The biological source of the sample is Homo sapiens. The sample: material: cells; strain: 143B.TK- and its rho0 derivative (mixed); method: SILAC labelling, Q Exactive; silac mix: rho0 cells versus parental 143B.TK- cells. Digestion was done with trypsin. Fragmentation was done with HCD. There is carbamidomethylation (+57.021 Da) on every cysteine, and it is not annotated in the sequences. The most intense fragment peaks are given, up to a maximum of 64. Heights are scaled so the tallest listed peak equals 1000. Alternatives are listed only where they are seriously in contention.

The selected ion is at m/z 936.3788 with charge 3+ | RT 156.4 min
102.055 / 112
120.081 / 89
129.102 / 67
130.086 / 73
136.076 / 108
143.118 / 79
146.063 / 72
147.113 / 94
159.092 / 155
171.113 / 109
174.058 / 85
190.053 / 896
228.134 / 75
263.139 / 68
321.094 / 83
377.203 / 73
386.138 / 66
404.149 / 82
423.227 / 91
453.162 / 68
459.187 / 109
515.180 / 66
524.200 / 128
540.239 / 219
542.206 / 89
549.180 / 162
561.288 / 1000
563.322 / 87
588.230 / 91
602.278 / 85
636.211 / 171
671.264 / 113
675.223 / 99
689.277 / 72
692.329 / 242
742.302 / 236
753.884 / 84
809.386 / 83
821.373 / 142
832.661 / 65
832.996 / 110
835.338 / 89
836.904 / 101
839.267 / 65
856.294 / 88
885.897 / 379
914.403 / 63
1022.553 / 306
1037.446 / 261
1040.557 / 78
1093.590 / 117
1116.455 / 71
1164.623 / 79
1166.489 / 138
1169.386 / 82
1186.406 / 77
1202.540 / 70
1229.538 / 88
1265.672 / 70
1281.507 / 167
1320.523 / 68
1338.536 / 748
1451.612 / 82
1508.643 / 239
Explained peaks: 147.11 y_1, 377.20 y_3, 561.29 y_5, 692.33 y_6, 821.37 y_7, 1037.45 y_9, 1166.49 y_10, 1281.51 y_11, 1338.54 y_12, 1451.61 y_13, 1508.64 y_14, 190.05 b_1, 321.09 b_2, 549.18 b_4, 636.21 b_5, 856.29 b_7, 1186.41 b_11, 129.10 y_1-H2O, 130.09 y_1-NH3, 1320.52 y_12-H2O, 675.22 b_6-H2O, 839.27 b_7-NH3, 1169.39 b_11-NH3, 143.12 int(GL-CO), 171.11 int(GL), 228.13 int(GLG), 102.06 immonium E, 136.08 immonium Y
Best hit: (ac)-M(ox)MNNSGYSDAGLGLGDETDEMPSTEK
Reliability: 65%
Could also be: (ac)-MM(ox)NNSGYSDAGLGLGDETDEMPSTEK, probability 35%
Positional isomers that this scan does not fully resolve.
Source protein: Filamin-C (FLNC, Q14315); Location: 1-26; Species: Homo sapiens